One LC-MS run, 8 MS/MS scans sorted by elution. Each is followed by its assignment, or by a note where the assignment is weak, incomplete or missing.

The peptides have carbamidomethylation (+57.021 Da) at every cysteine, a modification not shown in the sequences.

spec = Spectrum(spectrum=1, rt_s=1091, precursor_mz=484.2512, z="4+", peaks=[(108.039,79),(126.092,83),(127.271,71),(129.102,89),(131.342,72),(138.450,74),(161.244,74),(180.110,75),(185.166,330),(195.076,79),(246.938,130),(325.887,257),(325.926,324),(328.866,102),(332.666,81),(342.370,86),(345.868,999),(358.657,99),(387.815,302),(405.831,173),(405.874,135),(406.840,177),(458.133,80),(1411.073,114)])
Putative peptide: none found

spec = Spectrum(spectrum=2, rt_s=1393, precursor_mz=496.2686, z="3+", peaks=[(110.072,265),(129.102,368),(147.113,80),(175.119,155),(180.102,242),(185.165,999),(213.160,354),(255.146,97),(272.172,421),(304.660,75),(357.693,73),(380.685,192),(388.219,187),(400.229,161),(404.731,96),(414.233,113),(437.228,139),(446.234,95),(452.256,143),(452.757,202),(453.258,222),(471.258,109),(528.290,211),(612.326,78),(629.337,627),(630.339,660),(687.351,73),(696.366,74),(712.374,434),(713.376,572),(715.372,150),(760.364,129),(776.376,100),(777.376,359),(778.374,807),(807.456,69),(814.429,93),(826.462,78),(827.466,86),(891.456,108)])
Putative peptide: TAQRPRPFSSSPR, fairly high, 90%
PTMs: none | Calculated monoisotopic mass: 1485.7801 Da | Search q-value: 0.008 | Protein match: Putative uncharacterized protein FLJ43185 (P0C879) | Organism: Homo sapiens | Stretches of unproven order: T1-R6, F8-S9
Fragment ions:
* 175.119 = y1
* 180.102 = y3(2+)
* 255.146 = y2-17
* 272.172 = y2
* 380.685 = y7-17(2+)
* 446.234 = y4
* 760.364 = y7-17
* 777.376 = y7
* 807.456 = b7

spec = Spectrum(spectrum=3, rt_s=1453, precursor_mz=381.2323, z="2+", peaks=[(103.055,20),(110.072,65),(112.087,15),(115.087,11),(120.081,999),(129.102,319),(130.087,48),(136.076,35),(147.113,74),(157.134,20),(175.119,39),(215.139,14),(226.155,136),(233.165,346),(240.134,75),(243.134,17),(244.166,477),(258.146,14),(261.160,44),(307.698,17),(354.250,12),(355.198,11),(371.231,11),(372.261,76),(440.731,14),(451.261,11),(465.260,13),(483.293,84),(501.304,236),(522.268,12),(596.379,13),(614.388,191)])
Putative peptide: no reliable match

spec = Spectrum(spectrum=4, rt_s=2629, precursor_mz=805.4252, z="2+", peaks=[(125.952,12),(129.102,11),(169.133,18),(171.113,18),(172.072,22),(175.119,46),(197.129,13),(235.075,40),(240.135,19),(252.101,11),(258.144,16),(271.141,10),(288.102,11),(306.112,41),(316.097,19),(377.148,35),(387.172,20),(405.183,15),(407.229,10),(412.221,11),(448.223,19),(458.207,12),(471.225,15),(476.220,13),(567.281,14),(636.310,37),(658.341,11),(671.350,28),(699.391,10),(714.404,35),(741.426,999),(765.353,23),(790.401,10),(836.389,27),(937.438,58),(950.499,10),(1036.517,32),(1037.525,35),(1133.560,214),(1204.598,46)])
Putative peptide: unknown
Some peaks fit a peptide that may have been co-isolated: VASM[+15.9949]APVTAEGFQER, charge 2, m/z 804.89; its peaks: b2 171.113, y1 175.119, b3 258.144, b4 405.183, b5 476.220, y5 636.310, y6 765.353, y7 836.389, y8 937.438, y10 1133.560, y11 1204.598

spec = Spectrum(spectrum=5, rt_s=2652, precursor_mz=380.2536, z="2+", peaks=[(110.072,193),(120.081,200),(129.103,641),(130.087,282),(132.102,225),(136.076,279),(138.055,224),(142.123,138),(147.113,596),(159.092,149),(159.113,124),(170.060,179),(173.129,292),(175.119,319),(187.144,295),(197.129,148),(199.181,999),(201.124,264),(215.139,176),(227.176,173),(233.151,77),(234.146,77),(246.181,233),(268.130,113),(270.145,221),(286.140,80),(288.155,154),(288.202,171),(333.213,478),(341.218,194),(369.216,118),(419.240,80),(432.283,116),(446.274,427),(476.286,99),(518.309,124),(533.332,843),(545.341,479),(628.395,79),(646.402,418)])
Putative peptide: IITVSVK, fairly high, 95%
PTMs: none | Calculated monoisotopic mass: 758.4902 Da | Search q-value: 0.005 | Protein match: Eukaryotic translation initiation factor 4 gamma 3 (EIF4G3, O43432) | Organism: Homo sapiens | Stretches of unproven order: none
Fragment ions:
* 129.103 = y1-18
* 130.087 = y1-17
* 147.113 = y1
* 173.129 = internal TV-28
* 187.144 = internal IT-28
* 197.129 = internal IT-18
* 199.181 = a2
* 201.124 = internal TV
* 215.139 = internal IT
* 227.176 = b2
* 246.181 = y2
* 270.145 = internal TVS-18
* 288.155 = internal TVS
* 333.213 = y3
* 432.283 = y4
* 533.332 = y5

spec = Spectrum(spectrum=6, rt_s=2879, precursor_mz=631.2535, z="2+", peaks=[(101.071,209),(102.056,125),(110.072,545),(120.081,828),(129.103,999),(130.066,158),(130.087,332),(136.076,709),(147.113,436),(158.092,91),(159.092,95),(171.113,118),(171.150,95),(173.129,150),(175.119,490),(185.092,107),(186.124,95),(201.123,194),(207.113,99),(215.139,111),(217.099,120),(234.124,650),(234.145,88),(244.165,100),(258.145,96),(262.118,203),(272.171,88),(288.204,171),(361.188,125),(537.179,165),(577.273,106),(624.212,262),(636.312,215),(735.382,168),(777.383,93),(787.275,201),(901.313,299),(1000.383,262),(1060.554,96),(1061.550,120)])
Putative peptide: unassigned

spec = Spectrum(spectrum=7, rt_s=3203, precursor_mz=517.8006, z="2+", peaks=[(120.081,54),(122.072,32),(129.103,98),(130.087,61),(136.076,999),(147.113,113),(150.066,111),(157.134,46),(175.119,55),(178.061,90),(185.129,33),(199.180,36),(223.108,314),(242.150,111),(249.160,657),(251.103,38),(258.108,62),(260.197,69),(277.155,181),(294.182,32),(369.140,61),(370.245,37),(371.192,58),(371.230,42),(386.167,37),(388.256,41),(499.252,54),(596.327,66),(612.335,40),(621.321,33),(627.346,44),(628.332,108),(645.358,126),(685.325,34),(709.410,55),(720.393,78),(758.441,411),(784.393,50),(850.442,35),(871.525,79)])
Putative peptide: YLLQEQLK, fairly high, 95%
PTMs: none | Calculated monoisotopic mass: 1033.5808 Da | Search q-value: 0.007 | Protein match: Lon protease homolog, mitochondrial (LONP1, P36776) | Organism: Homo sapiens | Stretches of unproven order: Q4-E5
Fragment ions:
* 129.103 = y1-18
* 130.087 = y1-17
* 136.076 = Imm-Y
* 147.113 = y1
* 242.150 = internal LQ
* 249.160 = a2
* 258.108 = internal QE
* 260.197 = y2
* 277.155 = b2
* 370.245 = y3-18
* 371.192 = internal LQE
* 371.230 = y3-17
* 386.167 = internal QEQ
* 388.256 = y3
* 499.252 = internal LQEQ
* 627.346 = y5-18
* 628.332 = y5-17
* 645.358 = y5
* 758.441 = y6
* 871.525 = y7

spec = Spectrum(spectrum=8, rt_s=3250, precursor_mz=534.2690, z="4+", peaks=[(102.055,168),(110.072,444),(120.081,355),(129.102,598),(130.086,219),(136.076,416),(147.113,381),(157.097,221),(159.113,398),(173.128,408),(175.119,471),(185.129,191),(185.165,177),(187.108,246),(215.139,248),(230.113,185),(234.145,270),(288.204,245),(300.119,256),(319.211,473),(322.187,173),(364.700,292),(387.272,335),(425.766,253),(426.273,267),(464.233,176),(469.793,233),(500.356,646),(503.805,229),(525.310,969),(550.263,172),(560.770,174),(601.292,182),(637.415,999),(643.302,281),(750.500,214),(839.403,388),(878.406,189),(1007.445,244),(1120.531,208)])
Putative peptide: no peptide assigned

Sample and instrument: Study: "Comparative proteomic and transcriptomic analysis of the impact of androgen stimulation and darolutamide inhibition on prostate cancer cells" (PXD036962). Species: Homo sapiens. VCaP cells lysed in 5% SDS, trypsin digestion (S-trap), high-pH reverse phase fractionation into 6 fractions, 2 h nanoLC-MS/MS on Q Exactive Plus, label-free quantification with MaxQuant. The sample: strain: VCaP; material: prostate cancer cell line. Peptides were generated by digestion with trypsin. Acquisition details: instrument Q Exactive Plus, fragmentation HCD.